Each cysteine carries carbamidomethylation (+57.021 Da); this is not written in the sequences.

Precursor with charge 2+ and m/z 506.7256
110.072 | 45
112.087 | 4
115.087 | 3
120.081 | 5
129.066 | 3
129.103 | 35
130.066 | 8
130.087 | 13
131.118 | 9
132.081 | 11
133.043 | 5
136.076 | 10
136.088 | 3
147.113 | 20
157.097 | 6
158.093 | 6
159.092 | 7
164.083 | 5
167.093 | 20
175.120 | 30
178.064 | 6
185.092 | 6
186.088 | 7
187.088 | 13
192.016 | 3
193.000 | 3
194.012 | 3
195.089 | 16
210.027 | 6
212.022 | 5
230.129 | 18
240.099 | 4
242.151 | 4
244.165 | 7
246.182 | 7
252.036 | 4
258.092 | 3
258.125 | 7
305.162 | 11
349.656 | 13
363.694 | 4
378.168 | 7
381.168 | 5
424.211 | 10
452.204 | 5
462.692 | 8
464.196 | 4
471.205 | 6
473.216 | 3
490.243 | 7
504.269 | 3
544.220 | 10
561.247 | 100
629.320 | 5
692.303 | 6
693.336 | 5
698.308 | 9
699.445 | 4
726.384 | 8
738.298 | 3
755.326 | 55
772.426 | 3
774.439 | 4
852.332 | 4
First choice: AWGHPCER (confident)
PTMs: only the fixed ones | Molecular formula: C43H61N15O12S | Calculated monoisotopic mass: 1011.4345 Da | Bonds covered: 6 of 7 | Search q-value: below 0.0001 | Precursor neutral mass: 1011.437 Da | Order not shown by the fragments: C6-E7
Peak labels: {"110.072": "imm. H", "112.087": "imm. R-17", "133.043": "imm. C(cam)", "158.093": "y1-17", "159.092": "imm. W", "167.093": "int. GH-28", "175.120": "y1", "195.089": "int. GH", "230.129": "a2", "258.092": "int. PC", "258.125": "b2", "349.656": "y5^2", "378.168": "y6^2", "381.168": "int. WGH", "424.211": "a4", "452.204": "b4", "462.692": "y7-17^2", "464.196": "y3", "471.205": "y7^2", "544.220": "y4-17", "561.247": "y4", "698.308": "y5", "738.298": "y6-17", "755.326": "y6"}

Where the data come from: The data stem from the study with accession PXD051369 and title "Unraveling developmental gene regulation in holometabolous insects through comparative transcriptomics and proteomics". The sample material stems from Bombyx mori. The sample: material: whole animal; time: pupa, day 3 post-pupation; stage: pupa. The digestion used trypsin. MS2 spectra: HCD, acquired on Orbitrap Exploris 480.